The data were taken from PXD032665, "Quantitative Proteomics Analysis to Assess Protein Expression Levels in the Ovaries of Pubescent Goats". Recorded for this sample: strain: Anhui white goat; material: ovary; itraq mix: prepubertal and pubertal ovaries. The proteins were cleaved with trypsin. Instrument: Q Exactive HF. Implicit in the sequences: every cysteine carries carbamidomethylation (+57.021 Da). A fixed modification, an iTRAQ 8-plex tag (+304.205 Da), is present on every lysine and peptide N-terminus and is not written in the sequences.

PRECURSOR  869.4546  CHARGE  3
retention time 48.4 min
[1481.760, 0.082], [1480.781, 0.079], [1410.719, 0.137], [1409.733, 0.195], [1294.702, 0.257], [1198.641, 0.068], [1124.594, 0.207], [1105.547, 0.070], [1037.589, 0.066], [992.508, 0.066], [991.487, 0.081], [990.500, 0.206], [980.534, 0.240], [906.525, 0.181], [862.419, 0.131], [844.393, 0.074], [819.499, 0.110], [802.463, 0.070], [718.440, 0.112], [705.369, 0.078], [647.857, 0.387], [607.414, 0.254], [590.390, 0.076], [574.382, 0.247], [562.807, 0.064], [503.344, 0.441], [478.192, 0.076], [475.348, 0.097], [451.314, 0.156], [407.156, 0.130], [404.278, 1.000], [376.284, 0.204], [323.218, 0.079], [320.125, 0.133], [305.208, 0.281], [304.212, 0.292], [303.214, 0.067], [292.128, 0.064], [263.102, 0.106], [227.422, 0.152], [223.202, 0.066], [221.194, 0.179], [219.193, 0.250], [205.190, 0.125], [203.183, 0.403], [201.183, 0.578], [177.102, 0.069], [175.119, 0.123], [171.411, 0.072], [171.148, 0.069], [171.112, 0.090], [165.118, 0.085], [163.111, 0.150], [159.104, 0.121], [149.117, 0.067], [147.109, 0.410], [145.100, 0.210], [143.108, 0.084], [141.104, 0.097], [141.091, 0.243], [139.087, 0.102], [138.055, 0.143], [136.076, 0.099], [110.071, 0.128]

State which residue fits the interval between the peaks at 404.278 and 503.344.
gap=99.066; residue=valine (V); residue mass=99.068

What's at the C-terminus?
K = lysine.

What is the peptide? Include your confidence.
VVASGFDFANGISMSPDRK 90%

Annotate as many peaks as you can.
404.278 -> b1 | 503.344 -> b2 | 647.857 -> y9^2+ | 304.212 -> y2^2+ | 1294.702 -> y9 | 607.414 -> y2 | 574.382 -> b3 | 980.534 -> b7 | 1124.594 -> y7 | 376.284 -> a1 | 906.525 -> y5 | 451.314 -> y1 | 320.125 -> internal GFD | 407.156 -> internal SGFD | 718.440 -> b5 | 819.499 -> y4 | 263.102 -> internal FD | 475.348 -> a2 | 171.112 -> internal VA | 590.390 -> y2-NH3 | 802.463 -> y4-NH3 | 1198.641 -> b9 | 1037.589 -> y6 | 292.128 -> internal SGF | 562.807 -> y7^2+

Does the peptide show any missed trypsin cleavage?
1: after R18.

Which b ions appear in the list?
b1, b2, b3, b5, b7 and b9.

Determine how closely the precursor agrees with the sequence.
Theoretical m/z 869.4667; mass error -14.0 ppm.